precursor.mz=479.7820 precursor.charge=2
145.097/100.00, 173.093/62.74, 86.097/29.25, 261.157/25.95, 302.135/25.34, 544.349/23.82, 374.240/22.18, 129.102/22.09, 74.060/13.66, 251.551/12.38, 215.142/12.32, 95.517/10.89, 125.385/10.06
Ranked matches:
1. TAEIGILNK: 99%
Error: -0.1 ppm
Share of listed intensity explained: 88%
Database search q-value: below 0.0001
Protein: Uncharacterized protein (SP_1145, A0A0H2UQ82)
Residues: 2-10
Organism: Streptococcus pneumoniae
Residues whose order the peaks leave open: T1-A2, G5-I6, N8-K9
Assignments: 261.16 y2; 374.24 y3; 544.35 y5; 173.09 b2; 302.14 b3; 129.10 y1-18; 74.06 a1; 145.10 a2; 86.10 L/I immonium

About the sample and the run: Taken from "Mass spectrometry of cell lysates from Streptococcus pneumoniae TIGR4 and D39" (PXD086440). Organisms in this study: Streptococcus pneumoniae TIGR4 and Streptococcus pneumoniae D39. The sample was digested using trypsin. The data come from Q Exactive HF.